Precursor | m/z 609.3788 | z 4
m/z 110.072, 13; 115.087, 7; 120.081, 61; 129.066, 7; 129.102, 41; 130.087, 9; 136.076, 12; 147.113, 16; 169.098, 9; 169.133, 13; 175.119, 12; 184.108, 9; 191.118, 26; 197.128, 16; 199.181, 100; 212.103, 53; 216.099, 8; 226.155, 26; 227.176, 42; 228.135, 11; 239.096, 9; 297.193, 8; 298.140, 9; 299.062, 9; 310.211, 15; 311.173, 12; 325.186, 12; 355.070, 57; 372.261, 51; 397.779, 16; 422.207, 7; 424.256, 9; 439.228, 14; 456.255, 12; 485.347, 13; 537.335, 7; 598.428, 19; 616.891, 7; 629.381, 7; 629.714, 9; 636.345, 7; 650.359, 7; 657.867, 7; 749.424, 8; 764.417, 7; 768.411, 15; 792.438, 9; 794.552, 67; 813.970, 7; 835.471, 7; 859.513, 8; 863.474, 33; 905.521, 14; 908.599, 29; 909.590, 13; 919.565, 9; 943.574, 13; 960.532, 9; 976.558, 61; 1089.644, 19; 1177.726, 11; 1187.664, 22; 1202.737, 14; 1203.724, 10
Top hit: LLAGVTIAHGGVLPNINPVLLPKK
P(correct): 90%
Other candidates: none
Calculated monoisotopic mass: 2433.4835 Da
Precursor mass error: +1.0 ppm
Share of listed intensity explained: 44%
Precursor neutral mass: 2433.486 Da
Residues the ladder does not order: A3-V12, P14-I16, P18-V19, P22-K23
Marked peaks: 147.113 y(1) | 372.261 y(3) | 485.347 y(4) | 598.428 y(5) | 794.552 y(7) | 397.779 y(7)^2 | 908.599 y(8) | 616.891 y(11)^2 | 227.176 b(2) | 1089.644 b(12) | 1202.737 b(13) | 129.102 y(1)-H2O | 130.087 y(1)-NH3 | 199.181 a(2) | 228.135 internal AGV | 310.211 internal VLP | 311.173 internal NPV | 325.186 internal LPN | 424.256 internal VLPN | 439.228 internal PNIN | 110.072 H immonium

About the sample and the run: The protein sample was treated with trypsin for digestion. The mass spectrometer used for acquisition was Q Exactive.